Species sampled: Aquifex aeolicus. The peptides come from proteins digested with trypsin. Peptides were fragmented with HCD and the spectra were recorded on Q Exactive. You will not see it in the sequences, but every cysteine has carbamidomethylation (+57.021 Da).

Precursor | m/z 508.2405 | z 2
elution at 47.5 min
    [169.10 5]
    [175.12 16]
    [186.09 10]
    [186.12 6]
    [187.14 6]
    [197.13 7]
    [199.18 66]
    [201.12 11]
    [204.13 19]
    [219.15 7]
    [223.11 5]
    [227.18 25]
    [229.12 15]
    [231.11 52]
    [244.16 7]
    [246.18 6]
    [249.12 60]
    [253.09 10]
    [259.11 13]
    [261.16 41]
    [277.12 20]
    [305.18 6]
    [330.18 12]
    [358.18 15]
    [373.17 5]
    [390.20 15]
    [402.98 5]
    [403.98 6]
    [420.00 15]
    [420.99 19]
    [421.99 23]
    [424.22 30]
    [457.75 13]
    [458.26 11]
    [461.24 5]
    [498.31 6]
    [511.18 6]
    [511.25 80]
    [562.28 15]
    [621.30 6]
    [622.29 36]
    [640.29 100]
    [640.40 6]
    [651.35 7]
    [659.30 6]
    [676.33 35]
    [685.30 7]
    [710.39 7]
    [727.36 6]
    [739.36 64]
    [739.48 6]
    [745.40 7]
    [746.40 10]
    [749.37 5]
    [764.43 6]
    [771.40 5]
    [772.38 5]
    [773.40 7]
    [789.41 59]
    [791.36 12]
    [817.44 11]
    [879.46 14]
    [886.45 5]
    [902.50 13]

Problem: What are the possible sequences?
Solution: EFVESYGGK
Match confidence: 0.99

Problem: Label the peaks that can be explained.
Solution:
* 640.29 = y6
* 511.25 = y5
* 739.36 = y7
* 249.12 = a2
* 261.16 = y3
* 622.29 = y6-H2O
* 424.22 = y4
* 277.12 = b2
* 204.13 = y2
* 358.18 = b3-H2O
* 229.12 = int. VE
* 259.11 = b2-H2O
* 201.12 = int. VE-CO
* 186.12 = y2-H2O

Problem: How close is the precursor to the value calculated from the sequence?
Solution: Theory gives m/z 508.2402; the error is then +0.6 ppm.